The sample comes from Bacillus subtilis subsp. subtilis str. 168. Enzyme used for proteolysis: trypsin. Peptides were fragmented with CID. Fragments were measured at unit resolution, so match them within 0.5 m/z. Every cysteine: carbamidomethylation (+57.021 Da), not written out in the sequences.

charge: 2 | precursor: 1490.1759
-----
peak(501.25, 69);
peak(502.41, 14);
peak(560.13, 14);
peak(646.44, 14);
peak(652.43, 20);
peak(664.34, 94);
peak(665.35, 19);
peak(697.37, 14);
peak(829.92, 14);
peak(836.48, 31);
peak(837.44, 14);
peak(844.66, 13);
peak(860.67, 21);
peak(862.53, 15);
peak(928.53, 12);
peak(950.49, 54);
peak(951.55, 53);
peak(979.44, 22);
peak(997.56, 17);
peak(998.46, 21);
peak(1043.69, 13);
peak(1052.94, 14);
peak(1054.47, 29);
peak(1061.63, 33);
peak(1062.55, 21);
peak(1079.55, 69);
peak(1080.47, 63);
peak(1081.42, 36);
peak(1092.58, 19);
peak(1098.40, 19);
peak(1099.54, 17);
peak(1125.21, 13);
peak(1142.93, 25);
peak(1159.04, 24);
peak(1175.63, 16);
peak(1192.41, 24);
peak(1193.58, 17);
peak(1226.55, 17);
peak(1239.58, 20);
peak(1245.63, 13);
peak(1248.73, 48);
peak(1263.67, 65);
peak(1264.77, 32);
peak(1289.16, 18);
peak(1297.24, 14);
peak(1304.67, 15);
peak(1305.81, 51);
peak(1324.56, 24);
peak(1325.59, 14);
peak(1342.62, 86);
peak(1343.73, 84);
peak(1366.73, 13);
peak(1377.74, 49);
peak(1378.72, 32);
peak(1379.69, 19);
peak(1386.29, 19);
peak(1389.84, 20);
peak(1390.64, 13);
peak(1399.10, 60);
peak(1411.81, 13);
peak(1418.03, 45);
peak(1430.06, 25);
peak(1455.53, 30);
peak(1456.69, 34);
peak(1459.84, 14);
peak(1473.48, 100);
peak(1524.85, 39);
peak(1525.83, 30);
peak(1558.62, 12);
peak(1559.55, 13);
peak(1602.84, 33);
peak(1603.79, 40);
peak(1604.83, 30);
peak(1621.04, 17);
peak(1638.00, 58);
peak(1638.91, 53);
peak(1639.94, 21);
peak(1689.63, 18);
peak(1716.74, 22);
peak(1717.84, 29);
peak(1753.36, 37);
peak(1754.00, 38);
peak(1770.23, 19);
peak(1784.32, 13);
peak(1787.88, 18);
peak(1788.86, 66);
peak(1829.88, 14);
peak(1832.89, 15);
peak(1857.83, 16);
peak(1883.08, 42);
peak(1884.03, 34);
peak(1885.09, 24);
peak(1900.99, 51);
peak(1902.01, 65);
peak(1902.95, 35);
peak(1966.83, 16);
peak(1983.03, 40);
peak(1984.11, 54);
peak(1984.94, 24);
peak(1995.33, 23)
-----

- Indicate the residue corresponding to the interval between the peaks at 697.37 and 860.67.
  A residue mass of 163.06, that of tyrosine (Y), matches the observed gap of 163.30.

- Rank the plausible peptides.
  1) IAGENPDYHTEDLFNAIENGDYPAWK - 99%

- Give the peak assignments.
  m/z 664.34: y5
m/z 1342.62: b12
m/z 1343.73: b12 13C
m/z 1079.55: y9
m/z 501.25: y4
m/z 1902.01: b17 13C
m/z 1263.67: y11
m/z 1638.00: y14
m/z 1984.11: y17 13C
m/z 950.49: y8
m/z 1638.91: y14 13C
m/z 1900.99: b17
m/z 1377.74: y12
m/z 1603.79: b14 13C
m/z 1983.03: y17
m/z 1524.85: y13
m/z 1456.69: b13 13C
m/z 1602.84: b14
m/z 1264.77: y11 13C
m/z 1378.72: y12 13C
m/z 836.48: y7
m/z 1525.83: y13 13C
m/z 1455.53: b13
m/z 1192.41: y10
m/z 1324.56: b12-H2O
m/z 979.44: b9-H2O
m/z 1716.74: b15
m/z 860.67: b8
m/z 665.35: y5 13C
m/z 1098.40: b10
m/z 1787.88: b16
m/z 1193.58: y10 13C
m/z 997.56: b9
m/z 1175.63: y10-NH3
m/z 502.41: y4 13C
m/z 646.44: y5-H2O
m/z 697.37: b7
m/z 837.44: y7 13C
m/z 1245.63: y11-H2O

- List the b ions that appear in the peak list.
  b7, b8, b9, b10, b12, b13, b14, b15, b16 and b17.

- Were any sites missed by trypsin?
  Zero missed sites.

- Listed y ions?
  y4, y5, y7, y8, y9, y10, y11, y12, y13, y14 and y17.

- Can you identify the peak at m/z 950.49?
  The peak at m/z 950.49 comes from y8, that is, the last 8 residues (NGDYPAWK), charge 1+.